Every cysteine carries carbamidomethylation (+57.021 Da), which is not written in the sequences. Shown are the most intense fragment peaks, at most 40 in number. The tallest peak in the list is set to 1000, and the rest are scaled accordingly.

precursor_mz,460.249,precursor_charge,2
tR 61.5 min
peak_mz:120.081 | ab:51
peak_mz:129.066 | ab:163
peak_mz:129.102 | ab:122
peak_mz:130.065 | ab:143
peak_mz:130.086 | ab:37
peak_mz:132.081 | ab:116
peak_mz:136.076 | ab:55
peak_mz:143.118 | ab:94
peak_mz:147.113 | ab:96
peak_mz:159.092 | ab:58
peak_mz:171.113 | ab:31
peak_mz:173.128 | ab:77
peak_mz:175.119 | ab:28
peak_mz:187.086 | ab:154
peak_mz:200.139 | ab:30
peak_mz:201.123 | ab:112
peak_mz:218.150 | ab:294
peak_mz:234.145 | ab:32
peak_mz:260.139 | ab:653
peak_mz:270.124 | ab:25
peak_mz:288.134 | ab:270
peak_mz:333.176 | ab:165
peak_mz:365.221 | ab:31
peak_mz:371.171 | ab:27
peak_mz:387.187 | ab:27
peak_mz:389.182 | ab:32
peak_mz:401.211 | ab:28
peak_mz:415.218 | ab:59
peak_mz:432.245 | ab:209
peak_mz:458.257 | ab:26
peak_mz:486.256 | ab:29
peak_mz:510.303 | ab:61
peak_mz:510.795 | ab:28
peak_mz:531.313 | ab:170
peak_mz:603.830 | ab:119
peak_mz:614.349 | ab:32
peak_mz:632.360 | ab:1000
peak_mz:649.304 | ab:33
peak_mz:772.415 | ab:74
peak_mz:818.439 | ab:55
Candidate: TWTVVDAK
Confidence: confident, 99%
Modifications: none; Elemental formula: C42H66N10O13; Monoisotopic mass: 918.4811 Da; From protein: X-ray repair cross-complementing protein 5 (XRCC5, P13010); Residues: 275-282; Taxon: Homo sapiens; Neutral mass: 918.483 Da
Interpreted peaks:
peak_mz:120.081 | ab:51 | ann:unknown
peak_mz:129.066 | ab:163 | ann:unknown
peak_mz:129.102 | ab:122 | ann:y1-H2O
peak_mz:130.065 | ab:143 | ann:unknown
peak_mz:130.086 | ab:37 | ann:y1-NH3
peak_mz:132.081 | ab:116 | ann:unknown
peak_mz:136.076 | ab:55 | ann:unknown
peak_mz:143.118 | ab:94 | ann:unknown
peak_mz:147.113 | ab:96 | ann:y1
peak_mz:159.092 | ab:58 | ann:imm. W
peak_mz:171.113 | ab:31 | ann:unknown
peak_mz:173.128 | ab:77 | ann:unknown
peak_mz:175.119 | ab:28 | ann:unknown
peak_mz:187.086 | ab:154 | ann:unknown
peak_mz:200.139 | ab:30 | ann:y2-H2O
peak_mz:201.123 | ab:112 | ann:y2-NH3
peak_mz:218.150 | ab:294 | ann:y2
peak_mz:234.145 | ab:32 | ann:unknown
peak_mz:260.139 | ab:653 | ann:a2
peak_mz:270.124 | ab:25 | ann:b2-H2O
peak_mz:288.134 | ab:270 | ann:b2
peak_mz:333.176 | ab:165 | ann:y3
peak_mz:365.221 | ab:31 | ann:unknown
peak_mz:371.171 | ab:27 | ann:b3-H2O
peak_mz:387.187 | ab:27 | ann:unknown
peak_mz:389.182 | ab:32 | ann:b3
peak_mz:401.211 | ab:28 | ann:y7-NH3^2
peak_mz:415.218 | ab:59 | ann:y4-NH3
peak_mz:432.245 | ab:209 | ann:y4
peak_mz:458.257 | ab:26 | ann:unknown
peak_mz:486.256 | ab:29 | ann:unknown
peak_mz:510.303 | ab:61 | ann:unknown
peak_mz:510.795 | ab:28 | ann:unknown
peak_mz:531.313 | ab:170 | ann:y5
peak_mz:603.830 | ab:119 | ann:unknown
peak_mz:614.349 | ab:32 | ann:y6-H2O
peak_mz:632.360 | ab:1000 | ann:y6
peak_mz:649.304 | ab:33 | ann:unknown
peak_mz:772.415 | ab:74 | ann:unknown
peak_mz:818.439 | ab:55 | ann:y7

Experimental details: Biological source: Homo sapiens. Digestion was done with trypsin. For these measurements the instrument was Orbitrap Fusion and fragmentation was done by HCD.